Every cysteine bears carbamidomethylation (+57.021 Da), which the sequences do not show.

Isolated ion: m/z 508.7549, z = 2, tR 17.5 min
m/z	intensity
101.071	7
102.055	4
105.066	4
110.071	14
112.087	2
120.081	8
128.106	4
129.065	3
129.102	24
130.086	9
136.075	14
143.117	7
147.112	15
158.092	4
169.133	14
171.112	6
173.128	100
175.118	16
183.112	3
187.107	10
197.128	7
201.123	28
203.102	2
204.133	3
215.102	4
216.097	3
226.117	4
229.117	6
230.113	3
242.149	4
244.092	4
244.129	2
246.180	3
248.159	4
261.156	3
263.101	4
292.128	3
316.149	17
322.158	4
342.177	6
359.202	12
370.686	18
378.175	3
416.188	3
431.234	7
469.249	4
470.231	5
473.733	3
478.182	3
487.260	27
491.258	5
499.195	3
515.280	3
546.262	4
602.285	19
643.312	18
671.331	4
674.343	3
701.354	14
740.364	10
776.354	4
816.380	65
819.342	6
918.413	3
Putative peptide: SIDVDQPSR (99%)
Modified residues: none
Monoisotopic mass: 1015.4934 Da
Source protein: Homogentisate 1,2-dioxygenase (LOC116303950, A0A6P8IQS8)
Residues: 186-194
Observed mass: 1015.495 Da
Cleavage: one end was not made by the enzyme
Order taken from the database: S1-I2, P7-S8
Marked peaks:
imm Q	101.07
imm R-NH3	112.09
y1-NH3	158.09
a2	173.13
y1	175.12
b2-H2O	183.11
int(DV-CO)	187.11
b2	201.12
int(DV)	215.10
int(DQ-CO)	216.10
int(QP)	226.12
int(ID)	229.12
int(DQ)	244.09
b3	316.15
y3-NH3	342.18
y3	359.20
y4-H2O	469.25
y4-NH3	470.23
y4	487.26
y5	602.29
y6	701.35
y7	816.38

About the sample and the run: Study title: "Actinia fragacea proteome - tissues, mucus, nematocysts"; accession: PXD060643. Taxonomy: Actinia fragacea. The sample: extract: SDT buffer protein extract, trypsin digest. Peptides were produced with trypsin as the protease. The mass spectrometer used for acquisition was Q Exactive HF.